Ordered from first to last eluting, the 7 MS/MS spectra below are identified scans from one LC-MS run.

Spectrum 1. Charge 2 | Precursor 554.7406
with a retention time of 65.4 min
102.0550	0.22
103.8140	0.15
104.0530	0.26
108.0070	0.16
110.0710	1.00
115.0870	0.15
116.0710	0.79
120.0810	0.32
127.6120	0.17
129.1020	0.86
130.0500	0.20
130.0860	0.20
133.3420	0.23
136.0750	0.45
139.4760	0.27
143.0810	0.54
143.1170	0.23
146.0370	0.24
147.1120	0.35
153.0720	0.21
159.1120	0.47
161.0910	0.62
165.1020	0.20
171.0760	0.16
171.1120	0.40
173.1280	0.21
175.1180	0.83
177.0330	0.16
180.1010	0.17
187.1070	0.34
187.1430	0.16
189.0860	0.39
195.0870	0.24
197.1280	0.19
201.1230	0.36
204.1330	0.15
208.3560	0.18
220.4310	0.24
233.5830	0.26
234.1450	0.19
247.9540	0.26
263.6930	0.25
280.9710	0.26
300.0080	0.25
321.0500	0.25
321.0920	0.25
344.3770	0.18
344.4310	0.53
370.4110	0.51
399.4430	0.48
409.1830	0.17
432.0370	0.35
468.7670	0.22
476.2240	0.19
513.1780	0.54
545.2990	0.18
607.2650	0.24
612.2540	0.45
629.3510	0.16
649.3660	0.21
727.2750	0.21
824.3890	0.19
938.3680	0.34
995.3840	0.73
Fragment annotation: 175.1180 is y1+ +R, 476.2240 is y3+ +WD, 607.2650 is y4+ +M, 938.3680 is y7+ +SDE, 995.3840 is y8+ +G, 171.1120 is b2+ +IG, 143.1170 is a2+, 102.0550 is Imm-E, 104.0530 is Imm-M
Candidate: IGSDEMWDR
Probability correct: 0.99
Next best: none
Theoretical neutral mass: 1107.4655 Da
Share of listed intensity explained: 17%
Bonds covered: 5 of 8
From protein: Threonine--tRNA ligase (thrS, Q8XE27)

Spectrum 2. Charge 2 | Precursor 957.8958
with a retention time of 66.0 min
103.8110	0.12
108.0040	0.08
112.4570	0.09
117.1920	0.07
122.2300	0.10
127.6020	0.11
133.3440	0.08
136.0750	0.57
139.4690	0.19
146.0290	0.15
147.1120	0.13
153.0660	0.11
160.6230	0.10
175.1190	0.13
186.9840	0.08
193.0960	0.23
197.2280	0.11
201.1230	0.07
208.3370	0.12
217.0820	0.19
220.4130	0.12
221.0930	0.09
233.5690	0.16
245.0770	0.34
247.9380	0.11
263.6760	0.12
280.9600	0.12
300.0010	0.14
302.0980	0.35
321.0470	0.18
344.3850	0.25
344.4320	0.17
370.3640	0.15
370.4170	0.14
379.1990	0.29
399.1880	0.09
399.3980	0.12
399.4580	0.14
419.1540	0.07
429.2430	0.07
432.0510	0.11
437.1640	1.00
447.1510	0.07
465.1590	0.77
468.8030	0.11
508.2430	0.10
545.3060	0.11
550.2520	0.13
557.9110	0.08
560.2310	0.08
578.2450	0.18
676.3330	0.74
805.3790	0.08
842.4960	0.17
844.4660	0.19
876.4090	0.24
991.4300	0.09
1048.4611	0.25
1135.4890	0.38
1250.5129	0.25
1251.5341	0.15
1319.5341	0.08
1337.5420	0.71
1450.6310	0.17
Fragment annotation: 147.1120 is y1+ +K, 379.1990 is y3+ +TM, 508.2430 is y4+ +E, 676.3330 is y6+ +PA, 805.3790 is y7+ +E, 876.4090 is y8+ +A, 991.4300 is y9+ +D, 1048.4611 is y10+ +G, 1135.4890 is y11+ +S, 1250.5129 is y12+ +D, 1337.5420 is y13+ +S, 1450.6310 is y14+ +I, 245.0770 is b2+ +DE, 302.0980 is b3+ +G, 465.1590 is b4+ +Y, 578.2450 is b5+ +I, 1319.5341 is y13-H2O+, 447.1510 is b4-H2O+, 560.2310 is b5-H2O+, 217.0820 is a2+, 437.1640 is a4+, 550.2520 is a5+, 193.0960 is internal GY-CO, 201.1230 is internal IS, 221.0930 is internal GY, 399.1880 is internal PAET, 136.0750 is Imm-Y
Candidate: DEGYISDSGDAEPAETMK
Probability correct: 0.99
Next best: none
Theoretical neutral mass: 1913.7837 Da
Share of listed intensity explained: 62%
Bonds covered: 14 of 17
From protein: Glycerol-3-phosphate acyltransferase (plsB, P58130)

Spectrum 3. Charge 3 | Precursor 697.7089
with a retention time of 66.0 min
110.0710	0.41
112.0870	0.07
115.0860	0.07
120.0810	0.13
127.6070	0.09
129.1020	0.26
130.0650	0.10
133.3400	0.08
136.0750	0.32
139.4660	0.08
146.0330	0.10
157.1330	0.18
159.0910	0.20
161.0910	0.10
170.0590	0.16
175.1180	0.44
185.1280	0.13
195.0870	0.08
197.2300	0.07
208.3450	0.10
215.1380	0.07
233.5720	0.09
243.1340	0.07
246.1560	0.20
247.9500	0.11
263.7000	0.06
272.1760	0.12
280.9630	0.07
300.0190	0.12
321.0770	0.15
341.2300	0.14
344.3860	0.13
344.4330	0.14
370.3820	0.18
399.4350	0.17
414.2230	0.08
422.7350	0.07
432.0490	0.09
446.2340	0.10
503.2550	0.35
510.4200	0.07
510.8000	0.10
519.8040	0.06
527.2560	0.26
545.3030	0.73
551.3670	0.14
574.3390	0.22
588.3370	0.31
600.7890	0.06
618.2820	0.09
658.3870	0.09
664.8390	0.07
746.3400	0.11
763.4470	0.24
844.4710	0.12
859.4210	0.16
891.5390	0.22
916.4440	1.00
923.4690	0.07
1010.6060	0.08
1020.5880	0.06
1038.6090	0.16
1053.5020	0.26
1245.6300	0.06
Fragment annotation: 175.1180 is y1+ +R, 246.1560 is y2+ +A, 503.2550 is y4+ +QE, 618.2820 is y5+ +D, 746.3400 is y6+ +Q, 859.4210 is y7+ +L, 916.4440 is y8+ +G, 1053.5020 is y9+ +H, 527.2560 is y9++, 600.7890 is y10++ +F, 664.8390 is y11++ +K, 185.1280 is b2+ +AL, 341.2300 is b3+ +R, 551.3670 is b5+ +PL, 763.4470 is b7+ +PD, 891.5390 is b8+ +K, 1038.6090 is b9+ +F, 519.8040 is b9++, 588.3370 is b10++ +H, 923.4690 is b16++, 1020.5880 is b9-H2O+, 510.8000 is b9-H2O++, 157.1330 is a2+, 1010.6060 is a9+, 195.0870 is internal HG, 110.0710 is Imm-H, 112.0870 is Imm-R-NH3, 120.0810 is Imm-F
Candidate: ALRPLPDKFHGLQDQEAR
Probability correct: 0.99
Next best: none
Theoretical neutral mass: 2090.1021 Da
Share of listed intensity explained: 54%
Bonds covered: 13 of 17
From protein: Lysine--tRNA ligase (lysS, Q8XD57)

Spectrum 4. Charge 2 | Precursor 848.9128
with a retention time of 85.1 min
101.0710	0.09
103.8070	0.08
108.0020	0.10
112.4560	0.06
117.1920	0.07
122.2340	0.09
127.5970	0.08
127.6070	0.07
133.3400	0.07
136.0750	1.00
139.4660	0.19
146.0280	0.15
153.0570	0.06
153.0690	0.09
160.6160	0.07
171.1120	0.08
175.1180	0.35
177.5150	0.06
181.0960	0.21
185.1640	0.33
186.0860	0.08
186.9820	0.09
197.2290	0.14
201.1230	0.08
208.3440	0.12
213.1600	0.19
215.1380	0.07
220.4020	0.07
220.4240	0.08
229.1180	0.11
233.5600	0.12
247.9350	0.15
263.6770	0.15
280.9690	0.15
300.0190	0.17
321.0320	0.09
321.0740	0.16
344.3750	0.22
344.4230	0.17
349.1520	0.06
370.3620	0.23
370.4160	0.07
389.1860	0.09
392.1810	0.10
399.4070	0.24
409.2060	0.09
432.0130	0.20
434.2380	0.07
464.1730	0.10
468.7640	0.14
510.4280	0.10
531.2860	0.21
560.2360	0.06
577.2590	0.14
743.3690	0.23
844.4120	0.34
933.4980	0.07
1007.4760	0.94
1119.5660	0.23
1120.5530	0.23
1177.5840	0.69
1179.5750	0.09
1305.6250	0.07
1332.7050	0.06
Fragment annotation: 175.1180 is y1+ +R, 531.2860 is y4+ +QVE, 743.3690 is y6+ +PD, 844.4120 is y7+ +T, 1007.4760 is y8+ +Y, 1120.5530 is y9+ +I, 1177.5840 is y10+ +G, 1305.6250 is y11+ +Q, 229.1180 is b2+ +LD, 392.1810 is b3+ +Y, 577.2590 is b5+ +QG, 560.2360 is b5-NH3+, 201.1230 is a2+, 171.1120 is internal GI, 186.0860 is internal QG, 349.1520 is internal YQG, 464.1730 is internal DYQG, 101.0710 is Imm-Q, 136.0750 is Imm-Y
Candidate: LDYQGIYTPDQVER
Probability correct: 0.99
Next best: none
Theoretical neutral mass: 1695.8104 Da
Share of listed intensity explained: 47%
Bonds covered: 9 of 13
From protein: Large ribosomal RNA subunit accumulation protein YceD (yceD, P0AB30)

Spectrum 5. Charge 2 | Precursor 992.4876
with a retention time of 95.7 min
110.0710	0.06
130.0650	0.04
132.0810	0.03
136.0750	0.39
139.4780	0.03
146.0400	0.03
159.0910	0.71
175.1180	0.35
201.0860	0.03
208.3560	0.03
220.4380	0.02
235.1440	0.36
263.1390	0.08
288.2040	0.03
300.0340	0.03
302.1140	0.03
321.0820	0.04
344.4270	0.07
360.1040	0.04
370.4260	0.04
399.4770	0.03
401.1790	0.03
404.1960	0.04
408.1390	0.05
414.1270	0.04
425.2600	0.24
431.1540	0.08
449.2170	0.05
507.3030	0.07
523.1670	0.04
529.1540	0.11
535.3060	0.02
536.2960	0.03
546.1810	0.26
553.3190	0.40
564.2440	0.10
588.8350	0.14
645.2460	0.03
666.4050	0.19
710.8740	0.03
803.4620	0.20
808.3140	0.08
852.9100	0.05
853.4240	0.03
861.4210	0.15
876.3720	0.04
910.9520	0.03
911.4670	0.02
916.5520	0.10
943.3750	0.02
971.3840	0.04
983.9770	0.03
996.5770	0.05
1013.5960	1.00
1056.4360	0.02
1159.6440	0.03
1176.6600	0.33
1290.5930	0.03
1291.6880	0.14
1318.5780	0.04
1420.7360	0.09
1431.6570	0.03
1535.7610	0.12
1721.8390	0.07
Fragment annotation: 175.1180 is y1+ +R, 288.2040 is y2+ +I, 425.2600 is y3+ +H, 553.3190 is y4+ +Q, 666.4050 is y5+ +I, 803.4620 is y6+ +H, 916.5520 is y7+ +L, 1013.5960 is y8+ +P, 507.3030 is y8++, 1176.6600 is y9+ +Y, 588.8350 is y9++, 1291.6880 is y10+ +D, 1420.7360 is y11+ +E, 710.8740 is y11++, 1535.7610 is y12+ +D, 1721.8390 is y13+ +W, 861.4210 is y13++, 910.9520 is y14++ +V, 263.1390 is b2+ +YV, 449.2170 is b3+ +W, 564.2440 is b4+ +D, 808.3140 is b6+ +ED, 971.3840 is b7+ +Y, 1318.5780 is b10+ +PLH, 1431.6570 is b11+ +I, 535.3060 is y4-H2O+, 536.2960 is y4-NH3+, 996.5770 is y8-NH3+, 1159.6440 is y9-NH3+, 852.9100 is y13-NH3++, 235.1440 is a2+, 983.9770 is prec-NH3++, 302.1140 is internal WD, 360.1040 is internal DED, 401.1790 is internal VWD, 408.1390 is internal EDY, 431.1540 is internal WDE, 523.1670 is internal DEDY, 546.1810 is internal WDED, 110.0710 is Imm-H, 136.0750 is Imm-Y, 159.0910 is Imm-W
Candidate: YVWDEDYPLHIQHIR
Probability correct: 0.99
Next best: none
Theoretical neutral mass: 1982.9639 Da
Share of listed intensity explained: 89%
Bonds covered: 14 of 14
From protein: DNA polymerase (2, P03680)

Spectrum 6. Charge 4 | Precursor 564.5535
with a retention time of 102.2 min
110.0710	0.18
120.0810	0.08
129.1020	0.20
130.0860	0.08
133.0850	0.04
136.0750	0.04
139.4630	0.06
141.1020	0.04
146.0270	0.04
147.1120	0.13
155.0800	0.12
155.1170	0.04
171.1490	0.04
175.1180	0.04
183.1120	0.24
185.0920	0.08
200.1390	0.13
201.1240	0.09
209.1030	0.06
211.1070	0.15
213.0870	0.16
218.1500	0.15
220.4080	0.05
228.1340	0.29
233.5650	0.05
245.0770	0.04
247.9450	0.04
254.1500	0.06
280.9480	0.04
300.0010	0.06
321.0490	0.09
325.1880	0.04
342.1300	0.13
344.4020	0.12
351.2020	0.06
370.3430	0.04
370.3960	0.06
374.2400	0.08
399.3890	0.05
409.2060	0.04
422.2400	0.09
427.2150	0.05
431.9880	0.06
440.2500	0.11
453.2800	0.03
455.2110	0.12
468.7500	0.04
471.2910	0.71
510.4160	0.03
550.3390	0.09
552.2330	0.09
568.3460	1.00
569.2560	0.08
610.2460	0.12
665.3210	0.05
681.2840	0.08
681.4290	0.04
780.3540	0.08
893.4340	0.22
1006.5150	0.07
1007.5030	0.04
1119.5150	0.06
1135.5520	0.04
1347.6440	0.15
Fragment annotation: 147.1120 is y1+ +K, 218.1500 is y2+ +A, 374.2400 is y4+ +GV, 471.2910 is y5+ +P, 568.3460 is y6+ +P, 681.4290 is y7+ +L, 228.1340 is b2+ +IN, 325.1880 is b3+ +P, 569.2560 is b5+ +DE, 129.1020 is y1-H2O+, 130.0860 is y1-NH3+, 201.1240 is y2-NH3+, 211.1070 is b2-NH3+, 552.2330 is b5-NH3+, 200.1390 is a2+, 155.0800 is internal PG, 185.0920 is internal PD-CO, 209.1030 is internal AH, 213.0870 is internal PD, 245.0770 is internal DE, 254.1500 is internal PGV, 342.1300 is internal PDE, 351.2020 is internal PPGV, 422.2400 is internal PPGVA, 455.2110 is internal PDEI, 110.0710 is Imm-H
Candidate: INPDEILVAHDELDLPPGVAK
Probability correct: 0.90
Next best: none
Theoretical neutral mass: 2254.1845 Da
Share of listed intensity explained: 62%
Bonds covered: 9 of 20
From protein: Peptidyl-tRNA hydrolase (pth, P0A7D3)

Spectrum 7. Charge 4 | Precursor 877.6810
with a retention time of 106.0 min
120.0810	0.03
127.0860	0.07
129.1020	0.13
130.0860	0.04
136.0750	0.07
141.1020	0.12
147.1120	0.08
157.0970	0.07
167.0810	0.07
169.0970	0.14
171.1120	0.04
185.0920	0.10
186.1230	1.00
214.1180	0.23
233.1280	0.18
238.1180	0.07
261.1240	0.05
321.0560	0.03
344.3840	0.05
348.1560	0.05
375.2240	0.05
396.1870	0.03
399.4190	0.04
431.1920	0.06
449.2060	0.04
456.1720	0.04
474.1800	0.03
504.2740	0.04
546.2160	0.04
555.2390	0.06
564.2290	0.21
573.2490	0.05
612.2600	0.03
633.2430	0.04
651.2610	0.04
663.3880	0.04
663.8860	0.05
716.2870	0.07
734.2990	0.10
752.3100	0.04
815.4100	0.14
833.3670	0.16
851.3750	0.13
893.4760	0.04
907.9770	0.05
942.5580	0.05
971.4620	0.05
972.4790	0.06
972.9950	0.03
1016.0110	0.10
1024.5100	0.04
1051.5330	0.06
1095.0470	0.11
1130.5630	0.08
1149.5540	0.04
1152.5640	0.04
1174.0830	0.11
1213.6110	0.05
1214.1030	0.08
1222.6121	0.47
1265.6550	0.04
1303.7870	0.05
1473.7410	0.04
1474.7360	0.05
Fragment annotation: 147.1120 is y1+ +K, 375.2240 is y3+ +VE, 504.2740 is y4+ +E, 893.4760 is y7+ +NKF, 1024.5100 is y8+ +M, 1152.5640 is y9+ +Q, 1265.6550 is y10+ +L, 1473.7410 is y12+ +HA, 907.9770 is y15++ +LID, 1016.0110 is y17++ +SE, 1051.5330 is y18++ +A, 1095.0470 is y19++ +S, 1130.5630 is y20++ +A, 1174.0830 is y21++ +S, 1222.6121 is y22++ +P, 815.4100 is y22+++, 214.1180 is b2+ +NV, 129.1020 is y1-H2O+, 130.0860 is y1-NH3+, 1213.6110 is y22-H2O++, 1214.1030 is y22-NH3++, 186.1230 is a2+, 157.0970 is internal PS-CO, 167.0810 is internal PS-H2O, 185.0920 is internal PS, 233.1280 is internal PY-CO, 261.1240 is internal PY, 348.1560 is internal PYS, 449.2060 is internal PYST, 564.2290 is internal PYSTD, 651.2610 is internal PYSTDS, 120.0810 is Imm-F, 136.0750 is Imm-Y, 1474.7360 is y12+ iso1
Candidate: NVPYSTDSTVPSASASELIDHALQMNKFEVEK
Probability correct: 0.99
Next best: none
Theoretical neutral mass: 3506.6875 Da
Share of listed intensity explained: 69%
Bonds covered: 16 of 31
From protein: Glycerol-3-phosphate acyltransferase (plsB, P58130)

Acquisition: Proteins were cut into peptides with trypsin. The data come from Q Exactive.